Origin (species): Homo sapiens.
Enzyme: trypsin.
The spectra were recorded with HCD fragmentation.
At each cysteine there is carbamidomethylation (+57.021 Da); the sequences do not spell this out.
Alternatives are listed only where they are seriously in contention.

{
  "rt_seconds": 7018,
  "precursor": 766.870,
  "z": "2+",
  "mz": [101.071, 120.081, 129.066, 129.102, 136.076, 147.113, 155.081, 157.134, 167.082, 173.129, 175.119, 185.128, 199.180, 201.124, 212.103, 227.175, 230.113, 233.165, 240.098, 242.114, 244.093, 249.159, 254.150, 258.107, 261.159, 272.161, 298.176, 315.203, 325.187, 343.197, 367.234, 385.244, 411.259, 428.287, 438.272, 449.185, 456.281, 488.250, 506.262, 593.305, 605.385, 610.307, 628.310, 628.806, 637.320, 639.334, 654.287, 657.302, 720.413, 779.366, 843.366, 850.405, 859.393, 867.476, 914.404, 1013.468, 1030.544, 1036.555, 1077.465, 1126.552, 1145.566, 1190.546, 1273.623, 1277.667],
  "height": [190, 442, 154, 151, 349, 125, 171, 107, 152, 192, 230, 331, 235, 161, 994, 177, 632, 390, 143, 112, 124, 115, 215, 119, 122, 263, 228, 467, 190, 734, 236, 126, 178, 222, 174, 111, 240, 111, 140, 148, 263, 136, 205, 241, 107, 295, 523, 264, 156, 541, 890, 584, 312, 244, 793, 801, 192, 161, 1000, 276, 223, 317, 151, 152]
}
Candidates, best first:
* ASALLYAGESM[Oxidation]FTR 0.99
PTMs: oxidation on M11
Calculated monoisotopic mass: 1531.7341 Da
Explained intensity: 60%
Protein: Epididymis-specific alpha-mannosidase (MAN2B2, Q9Y2E5)
Location: 375-388
Protein's organism: Homo sapiens
Residues whose order the peaks leave open: A1-A3, G8-E9, S10-T13
Fragment matches:
mz,ion
120.081,F immonium
136.076,Y immonium
175.119,y1
212.103,b3-H2O
230.113,b3
240.098,internal AGE-H2O
254.150,internal SAL-H2O
258.107,internal AGE
272.161,internal SAL
315.203,a4
325.187,b4-H2O
343.197,b4
385.244,internal SALL
428.287,a5
438.272,b5-H2O
456.281,b5
593.305,y5-CH4SO
657.302,y5
779.366,y7-CH4SO
843.366,y7
850.405,y8-CH4SO
914.404,y8
1013.468,y9-CH4SO
1077.465,y9
1126.552,y10-CH4SO
1190.546,y10